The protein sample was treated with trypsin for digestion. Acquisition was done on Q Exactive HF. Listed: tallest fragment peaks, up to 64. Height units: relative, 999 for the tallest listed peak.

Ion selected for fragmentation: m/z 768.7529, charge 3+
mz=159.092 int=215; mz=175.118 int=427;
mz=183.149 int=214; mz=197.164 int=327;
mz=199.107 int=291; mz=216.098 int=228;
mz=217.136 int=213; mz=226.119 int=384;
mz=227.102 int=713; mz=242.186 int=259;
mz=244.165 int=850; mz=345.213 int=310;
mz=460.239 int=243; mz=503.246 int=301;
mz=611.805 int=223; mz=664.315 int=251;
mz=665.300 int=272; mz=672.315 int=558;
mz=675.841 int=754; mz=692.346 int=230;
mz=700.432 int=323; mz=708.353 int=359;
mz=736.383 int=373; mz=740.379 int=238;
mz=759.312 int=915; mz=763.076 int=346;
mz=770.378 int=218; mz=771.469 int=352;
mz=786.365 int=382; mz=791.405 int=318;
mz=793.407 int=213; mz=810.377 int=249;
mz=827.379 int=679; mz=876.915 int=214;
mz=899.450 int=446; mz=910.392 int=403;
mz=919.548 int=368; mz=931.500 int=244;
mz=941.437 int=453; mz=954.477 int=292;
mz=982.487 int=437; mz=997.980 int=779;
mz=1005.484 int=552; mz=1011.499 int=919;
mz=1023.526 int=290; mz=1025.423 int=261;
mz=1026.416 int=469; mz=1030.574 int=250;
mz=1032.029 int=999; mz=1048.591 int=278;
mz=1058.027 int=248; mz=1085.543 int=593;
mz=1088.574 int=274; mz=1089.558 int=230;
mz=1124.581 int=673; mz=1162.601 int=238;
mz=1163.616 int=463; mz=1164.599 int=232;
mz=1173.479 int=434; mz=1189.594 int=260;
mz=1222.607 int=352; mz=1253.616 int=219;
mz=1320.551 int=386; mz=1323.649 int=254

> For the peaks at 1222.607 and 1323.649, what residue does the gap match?
Gap: 101.042 | Match: threonine (T) | Residue mass: 101.048

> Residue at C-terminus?
K, lysine.

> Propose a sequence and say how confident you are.
  KIVGNLGWITHSVLNPDDTPK (almost certain, 99%)

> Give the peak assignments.
159.092 is imm W, 242.186 is b2, 244.165 is y2, 345.213 is y3, 460.239 is y4, 611.805 is y11²⁺, 672.315 is y6, 763.076 is prec-NH3³⁺, 786.365 is y7, 899.450 is y8, 982.487 is y18²⁺, 1023.526 is y19-NH3²⁺, 1032.029 is y19²⁺, 1085.543 is y10, 1088.574 is y20²⁺, 1222.607 is y11, 1323.649 is y12
Likely interfering peptide: GPAM[Oxidation]DEFAGALQLAK (2+), giving 226.119 is b3, 700.432 is y7, 771.469 is y8, 1162.601 is y11